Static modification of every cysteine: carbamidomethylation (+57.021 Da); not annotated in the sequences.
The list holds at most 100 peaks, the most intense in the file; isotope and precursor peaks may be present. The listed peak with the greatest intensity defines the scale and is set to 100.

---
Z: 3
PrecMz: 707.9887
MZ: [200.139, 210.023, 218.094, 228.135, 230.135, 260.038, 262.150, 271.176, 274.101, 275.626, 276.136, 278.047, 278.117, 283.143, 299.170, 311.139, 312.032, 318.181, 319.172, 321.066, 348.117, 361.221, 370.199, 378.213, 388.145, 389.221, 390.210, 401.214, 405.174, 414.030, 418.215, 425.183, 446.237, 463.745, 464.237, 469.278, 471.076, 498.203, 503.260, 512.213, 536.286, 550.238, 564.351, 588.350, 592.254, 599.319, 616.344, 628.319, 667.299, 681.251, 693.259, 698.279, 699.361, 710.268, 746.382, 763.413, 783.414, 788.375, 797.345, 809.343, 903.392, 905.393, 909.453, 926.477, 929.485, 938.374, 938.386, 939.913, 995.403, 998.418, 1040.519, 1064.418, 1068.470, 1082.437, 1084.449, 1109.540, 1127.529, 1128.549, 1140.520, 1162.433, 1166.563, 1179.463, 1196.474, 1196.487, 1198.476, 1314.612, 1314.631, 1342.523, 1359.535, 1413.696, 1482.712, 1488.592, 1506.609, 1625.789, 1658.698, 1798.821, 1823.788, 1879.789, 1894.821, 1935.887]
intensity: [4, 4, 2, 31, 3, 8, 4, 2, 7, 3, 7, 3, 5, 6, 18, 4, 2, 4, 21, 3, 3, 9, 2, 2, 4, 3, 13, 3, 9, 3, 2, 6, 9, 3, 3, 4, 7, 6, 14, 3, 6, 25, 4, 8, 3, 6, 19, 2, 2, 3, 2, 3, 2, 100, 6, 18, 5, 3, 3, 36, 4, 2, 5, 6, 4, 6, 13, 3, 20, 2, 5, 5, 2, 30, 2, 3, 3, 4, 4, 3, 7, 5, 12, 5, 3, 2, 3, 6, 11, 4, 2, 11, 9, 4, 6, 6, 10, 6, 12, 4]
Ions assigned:
710.268 y6
809.343 y7
228.135 b2
1082.437 y10
550.238 y5
319.172 y3
995.403 y9
616.344 b6
763.413 b7
299.170 b3
503.260 b5
390.210 y4
938.386 y8
1196.474 y11
1894.821 y17
1488.592 y13-H2O
1359.535 y12
1823.788 y16
405.174 y7 2+
1506.609 y13
446.237 b4
588.350 a6
274.101 internal SGE
276.136 internal AFG
1166.563 b11-H2O
1342.523 y12-NH3
746.382 b7-NH3
498.203 y9 2+
599.319 b6-NH3
1658.698 y15-H2O
425.183 internal FYN
926.477 b8
283.143 internal FY-CO
909.453 b8-NH3
1179.463 y11-NH3
1064.418 y10-H2O
1040.519 b9
200.139 a2
903.392 y16-H2O 2+
388.145 internal NSGE
262.150 y2
318.181 internal FGI
311.139 internal FY
321.066 internal CC
275.626 y5 2+
512.213 internal FYNS
1109.540 b10-H2O
271.176 a3
Ranked matches:
#1 NIAFGIFYNSGEVCCAGSR, probability 0.99
Share of listed intensity explained: 76%; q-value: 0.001; Species: Saccharomyces cerevisiae; Stretches of unproven order: N1-I2, S18-R19

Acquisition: Source species: Saccharomyces cerevisiae. The study asks how the Pet20-domain protein Mrx6, with Pet20 and Mam33, regulates mitochondrial DNA copy number in budding yeast through the Lon protease Pim1. Mitochondrial proteomes and immunoprecipitates from wild-type and mutant strains were analysed by LC-MS/MS to find proteins stabilised when the Mrx6-Pim1 interaction is lost. Sample conditions: material: mitochondria. The sample was digested using trypsin. The spectra were recorded on impact II. Processing: isotope clusters collapsed and converted to charge 1; other peaks left as measured.